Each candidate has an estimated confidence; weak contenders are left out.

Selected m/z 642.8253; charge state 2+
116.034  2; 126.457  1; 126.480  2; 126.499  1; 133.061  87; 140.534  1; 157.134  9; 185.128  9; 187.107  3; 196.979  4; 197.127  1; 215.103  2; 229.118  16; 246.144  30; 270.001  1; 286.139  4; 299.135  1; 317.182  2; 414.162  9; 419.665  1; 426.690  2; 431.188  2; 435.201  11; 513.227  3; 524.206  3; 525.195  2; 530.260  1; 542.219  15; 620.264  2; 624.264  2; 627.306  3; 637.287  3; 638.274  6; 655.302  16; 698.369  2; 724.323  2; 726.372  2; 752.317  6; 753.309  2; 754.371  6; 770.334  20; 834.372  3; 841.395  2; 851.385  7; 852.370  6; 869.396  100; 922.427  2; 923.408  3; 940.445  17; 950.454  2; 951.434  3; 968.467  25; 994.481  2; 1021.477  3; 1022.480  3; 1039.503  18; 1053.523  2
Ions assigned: y1 (133.061), y2 (246.144), y3 (317.182), b2 (197.127), b5 (513.227), b7 (754.371), b8 (869.396), b9 (968.467), b10 (1039.503), y1-NH3 (116.034), y2-NH3 (229.118), b6-NH3 (624.264), b8-H2O (851.385), b8-NH3 (852.370), b9-H2O (950.454), b9-NH3 (951.434), b10-NH3 (1022.480), a7 (726.372), internal AL-CO (157.134), internal AL (185.128), internal DV-CO (187.107), internal DV (215.103), internal DVA (286.139), internal PSN (299.135), internal PSND (414.162), internal PSNDQ (542.219), internal PSNDQI (655.302)
Proposed peptides:
- VPSNDQIDVALN - 98%
Modifications: none
Formula: C54H89N15O21
Bond coverage: 7 of 11
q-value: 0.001
From protein: DNA ligase (SMACR_00082, A0A8S8ZKB7)
Observed mass: 1283.636 Da

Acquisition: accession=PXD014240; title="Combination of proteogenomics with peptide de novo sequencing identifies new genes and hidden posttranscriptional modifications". Derived from Sordaria macrospora. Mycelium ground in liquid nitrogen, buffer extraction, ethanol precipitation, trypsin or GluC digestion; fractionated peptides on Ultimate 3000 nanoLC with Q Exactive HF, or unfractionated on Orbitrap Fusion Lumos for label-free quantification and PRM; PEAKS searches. Sample conditions: strain: R19027 (wild type); genotype: wild type; genome: PRJNA391581; material: mycelium; time: 7 days; medium: BMM liquid medium; method: trypsin digestion, pH 8. The digesting enzyme was trypsin.